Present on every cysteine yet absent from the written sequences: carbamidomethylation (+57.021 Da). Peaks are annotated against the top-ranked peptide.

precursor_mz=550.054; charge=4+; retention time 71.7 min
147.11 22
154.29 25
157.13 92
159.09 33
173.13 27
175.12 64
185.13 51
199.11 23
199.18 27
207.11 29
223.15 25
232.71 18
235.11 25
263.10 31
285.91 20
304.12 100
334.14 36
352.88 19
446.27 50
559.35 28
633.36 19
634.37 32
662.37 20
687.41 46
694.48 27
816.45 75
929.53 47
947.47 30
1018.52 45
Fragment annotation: 175.12: y1; 446.27: y4; 559.35: y5; 687.41: y6; 816.45: y7; 929.53: y8; 185.13: b2; 157.13: a2; 207.11: internal AY-28; 235.11: internal AY; 159.09: imm W
Best match: IAYIREQWAHLEQLSAIR
Assignment confidence: 0.90
Modifications: none
Molecular formula: C100H157N29O27
Calculated mass: 2196.1804 Da
Matched intensity: 50%
Cleavages seen: 7 of 17
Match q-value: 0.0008
Source protein: Spectrin beta chain (SPTBN1, A0A3Q1MXU7)
Residues: 719-736
Protein's organism: Bos taurus

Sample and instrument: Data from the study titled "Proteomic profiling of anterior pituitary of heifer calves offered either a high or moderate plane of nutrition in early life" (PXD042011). Origin (species): Bos taurus. Sample conditions: material: anterior pituitary; time: 21 weeks of age. Digestion enzyme: trypsin. Fragmentation by HCD; spectra measured on Q Exactive HF.